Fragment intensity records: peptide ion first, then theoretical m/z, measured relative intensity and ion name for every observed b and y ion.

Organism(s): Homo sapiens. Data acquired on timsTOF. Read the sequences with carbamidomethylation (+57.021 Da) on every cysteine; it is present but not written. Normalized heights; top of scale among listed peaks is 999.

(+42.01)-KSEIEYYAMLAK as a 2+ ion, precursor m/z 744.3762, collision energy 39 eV
258.145 : 540 "b2"; 331.234 : 387 "y3"; 387.187 : 524 "b3";
462.274 : 572 "y4"; 500.271 : 999 "b4"; 533.312 : 620 "y5";
629.314 : 250 "b5"; 696.375 : 878 "y6"; 792.377 : 790 "b6";
859.438 : 644 "y7"; 955.441 : 314 "b7"; 988.481 : 741 "y8";
1026.478 : 508 "b8"; 1101.565 : 354 "y9"; 1157.518 : 798 "b9";
1230.608 : 459 "y10"; 1317.640 : 548 "y11"

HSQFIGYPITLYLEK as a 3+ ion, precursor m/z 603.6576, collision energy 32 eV
225.098 : 115 "b2"; 276.155 : 106 "y2"; 335.669 : 103 "b6^2";
353.157 : 44 "b3"; 389.239 : 107 "y3"; 417.201 : 103 "b7^2";
440.263 : 78 "y7^2"; 465.727 : 85 "b8^2"; 488.789 : 397 "y8^2";
500.225 : 462 "b4"; 552.303 : 344 "y4"; 570.321 : 93 "y9^2";
572.793 : 100 "b10^2"; 613.309 : 226 "b5"; 665.387 : 248 "y5";
670.331 : 999 "b6"; 766.435 : 656 "y6"; 767.409 : 75 "b13^2";
833.394 : 354 "b7"; 879.519 : 140 "y7"; 976.571 : 751 "y8";
1043.531 : 23 "b9"; 1139.635 : 25 "y9"; 1196.656 : 54 "y10"

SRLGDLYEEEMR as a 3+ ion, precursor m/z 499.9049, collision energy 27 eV
306.159 : 171 "y2"; 321.682 : 272 "b6^2"; 403.214 : 204 "b7^2";
428.679 : 230 "y6^2"; 435.202 : 263 "y3"; 529.273 : 360 "b5";
564.245 : 577 "y4"; 642.357 : 999 "b6"; 693.287 : 381 "y5";
805.420 : 346 "b7"; 856.351 : 198 "y6"; 934.463 : 242 "b8";
1063.505 : 142 "b9"

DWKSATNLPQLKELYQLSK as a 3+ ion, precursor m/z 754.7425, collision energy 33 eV
561.332 : 627 "y9^2"; 571.285 : 793 "b10^2"; 880.477 : 561 "y7";
916.452 : 999 "b8"; 1008.572 : 776 "y8"; 1015.041 : 892 "b17^2";
1121.656 : 545 "y9"; 1141.564 : 537 "b10"; 1254.648 : 173 "b11"

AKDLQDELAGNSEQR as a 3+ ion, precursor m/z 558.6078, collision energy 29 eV
303.178 : 589 "y2"; 428.250 : 391 "b4"; 432.220 : 444 "y3";
519.252 : 246 "y4"; 521.264 : 999 "b10^2"; 556.309 : 299 "b5";
633.295 : 314 "y5"; 671.336 : 140 "b6"; 690.317 : 512 "y6";
761.354 : 685 "y7"; 800.378 : 912 "b7"; 874.438 : 405 "y8";
913.463 : 150 "b8"; 984.500 : 188 "b9"; 1041.521 : 232 "b10";
1155.564 : 217 "b11"

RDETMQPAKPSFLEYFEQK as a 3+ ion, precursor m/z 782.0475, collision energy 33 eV
275.171 : 373 "y2"; 317.137 : 599 "b5^2"; 551.282 : 529 "y4";
577.785 : 999 "b10^2"; 633.266 : 464 "b5"; 708.364 : 464 "y11^2";
714.346 : 227 "y5"; 751.377 : 383 "b13^2"; 761.325 : 427 "b6";
792.409 : 281 "y13^2"; 843.388 : 330 "y6"; 929.415 : 238 "b8";
1057.510 : 362 "b9"; 1099.515 : 642 "b18^2"; 1103.541 : 254 "y8";
1190.573 : 448 "y9"; 1241.594 : 373 "b11"; 1287.626 : 351 "y10";
1486.758 : 238 "y12"; 1583.810 : 221 "y13"